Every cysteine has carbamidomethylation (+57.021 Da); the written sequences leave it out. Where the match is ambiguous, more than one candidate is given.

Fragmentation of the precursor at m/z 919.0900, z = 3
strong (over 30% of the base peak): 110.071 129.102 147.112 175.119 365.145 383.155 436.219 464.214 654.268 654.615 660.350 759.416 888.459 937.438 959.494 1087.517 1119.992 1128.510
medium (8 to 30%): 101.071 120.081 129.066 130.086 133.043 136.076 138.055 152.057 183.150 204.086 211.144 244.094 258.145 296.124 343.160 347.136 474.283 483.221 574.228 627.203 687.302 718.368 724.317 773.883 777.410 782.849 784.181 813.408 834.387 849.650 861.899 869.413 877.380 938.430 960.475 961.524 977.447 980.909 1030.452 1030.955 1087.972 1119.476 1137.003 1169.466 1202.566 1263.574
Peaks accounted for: 1128.510 y19(2+); 959.494 y8; 759.416 y6; 660.350 y5; 888.459 y7; 436.219 y7-NH3(2+); 175.119 y1; 1119.992 y19-NH3(2+); 383.155 b4-H2O; 474.283 y3; 296.124 b3-H2O; 101.071 immonium Q
Peptide matches:
1. EPSSVPPREEDSENDQAEVGEWLR (strong, 90%)
Monoisotopic mass: 2754.2369 Da; Precursor mass error: +4.1 ppm; Matched intensity: 35%

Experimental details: The sample is from Homo sapiens. Sample details: material: ejaculated spermatozoa. The proteins had been digested by trypsin. Fragmentation = HCD.